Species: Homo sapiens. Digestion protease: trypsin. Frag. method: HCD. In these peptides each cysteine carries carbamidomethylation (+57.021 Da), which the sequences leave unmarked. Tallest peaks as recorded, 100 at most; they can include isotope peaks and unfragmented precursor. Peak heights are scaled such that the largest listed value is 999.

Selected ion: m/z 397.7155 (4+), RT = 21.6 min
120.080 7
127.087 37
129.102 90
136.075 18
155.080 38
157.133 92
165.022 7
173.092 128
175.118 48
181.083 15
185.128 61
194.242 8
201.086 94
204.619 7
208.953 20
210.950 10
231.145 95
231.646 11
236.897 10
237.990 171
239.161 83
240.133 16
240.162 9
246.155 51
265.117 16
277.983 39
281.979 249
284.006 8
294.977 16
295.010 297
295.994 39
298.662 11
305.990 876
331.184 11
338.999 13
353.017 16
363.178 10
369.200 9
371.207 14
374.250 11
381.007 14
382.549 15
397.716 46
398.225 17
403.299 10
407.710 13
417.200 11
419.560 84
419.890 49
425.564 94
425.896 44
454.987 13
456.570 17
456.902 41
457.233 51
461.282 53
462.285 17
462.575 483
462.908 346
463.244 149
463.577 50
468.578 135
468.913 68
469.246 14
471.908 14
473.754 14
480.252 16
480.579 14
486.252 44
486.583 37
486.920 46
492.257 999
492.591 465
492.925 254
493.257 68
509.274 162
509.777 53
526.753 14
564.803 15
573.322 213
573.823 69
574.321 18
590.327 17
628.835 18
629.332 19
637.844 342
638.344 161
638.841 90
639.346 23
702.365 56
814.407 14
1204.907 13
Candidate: IAEEKAREAESKAR
Estimated probability: 99%
Next best: -
Elemental formula: C65H114N22O24; Error: -3.0 ppm; Stretches of unproven order: R7-E8
Fragment annotation: 157.133 is a2; 173.092 is internal AE-28; 175.118 is y1; 185.128 is b2; 201.086 is internal AE; 231.145 is y4(2+); 231.646 is y4(2+)+i; 246.155 is y2; 331.184 is y6(2+); 374.250 is y3; 382.549 is y10(3+); 397.716 is precursor(4+); 425.564 is y11(3+); 425.896 is y11(3+)+i; 461.282 is y4; 462.285 is y4+i; 468.578 is y12(3+); 468.913 is y12(3+)+i; 469.246 is y12(3+)+2i; 473.754 is y8(2+); 492.257 is y13(3+); 492.591 is y13(3+)+i; 492.925 is y13(3+)+2i; 493.257 is y13(3+)+3i; 509.274 is y9(2+); 509.777 is y9(2+)+i; 564.803 is y10-17(2+); 573.322 is y10(2+); 573.823 is y10(2+)+i; 574.321 is y10(2+)+2i; 590.327 is y5; 628.835 is y11-18(2+); 629.332 is y11-17(2+); 637.844 is y11(2+); 638.344 is y11(2+)+i; 638.841 is y11(2+)+2i; 639.346 is y11(2+)+3i; 702.365 is y12(2+)